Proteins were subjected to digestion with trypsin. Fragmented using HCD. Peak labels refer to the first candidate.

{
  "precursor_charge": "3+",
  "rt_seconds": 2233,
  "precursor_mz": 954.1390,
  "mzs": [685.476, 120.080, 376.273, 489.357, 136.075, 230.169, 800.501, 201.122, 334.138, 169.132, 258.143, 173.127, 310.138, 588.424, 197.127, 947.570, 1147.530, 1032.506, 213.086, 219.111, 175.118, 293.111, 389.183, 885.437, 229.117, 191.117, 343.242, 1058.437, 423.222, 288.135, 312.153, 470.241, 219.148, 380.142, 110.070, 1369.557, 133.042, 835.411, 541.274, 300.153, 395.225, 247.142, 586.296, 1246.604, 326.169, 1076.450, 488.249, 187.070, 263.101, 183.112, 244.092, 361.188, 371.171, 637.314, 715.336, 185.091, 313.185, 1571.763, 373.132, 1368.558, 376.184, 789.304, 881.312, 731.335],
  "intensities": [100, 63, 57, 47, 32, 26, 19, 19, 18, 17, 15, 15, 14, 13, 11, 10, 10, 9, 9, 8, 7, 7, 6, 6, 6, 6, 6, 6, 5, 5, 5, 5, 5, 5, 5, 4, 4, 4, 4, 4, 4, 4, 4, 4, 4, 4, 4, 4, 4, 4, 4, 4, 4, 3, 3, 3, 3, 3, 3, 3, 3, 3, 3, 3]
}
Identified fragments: [(376.273, "y1"), (489.357, "y2"), (588.424, "y3"), (685.476, "y4"), (343.242, "y4²⁺"), (800.501, "y5"), (947.570, "y6"), (201.122, "b2"), (258.143, "b3"), (389.183, "b4"), (488.249, "b5"), (731.335, "b8"), (1076.450, "b11"), (1368.558, "b13"), (183.112, "b2-H2O"), (371.171, "b4-H2O"), (470.241, "b5-H2O"), (541.274, "b6-H2O"), (1058.437, "b11-H2O"), (173.127, "a2"), (361.188, "a4"), (169.132, "int PV-CO"), (185.091, "int DP-CO"), (187.070, "int AD"), (191.117, "int FA-CO"), (197.127, "int PV"), (213.086, "int DP"), (219.111, "int FA"), (219.148, "int VF-CO"), (229.117, "int EV"), (244.092, "int AGD"), (247.142, "int VF"), (263.101, "int FD"), (288.135, "int VGM"), (293.111, "int YE"), (300.153, "int ADL"), (312.153, "int DPV"), (334.138, "int FAD"), (373.132, "int AGDE"), (376.184, "int EVF"), (380.142, "int ESY"), (120.080, "Imm-F"), (136.075, "Imm-Y"), (230.169, "cleaved tag"), (1369.557, "b13 iso1")]
Peptide candidates: {"TVGMVAGDEESYEVFADLFDPVIK(+229.16)": "99%"}
Chemical formula: C127[13C]4H199N26[15N]O42S
Monoisotopic mass: 2859.4091 Da
Precursor mass error: -4.9 ppm
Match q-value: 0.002
Precursor neutral mass: 2859.395 Da
Residues whose order the peaks leave open: T1-V2, A6-D8, E9-S11, Y12-E13, V14-L18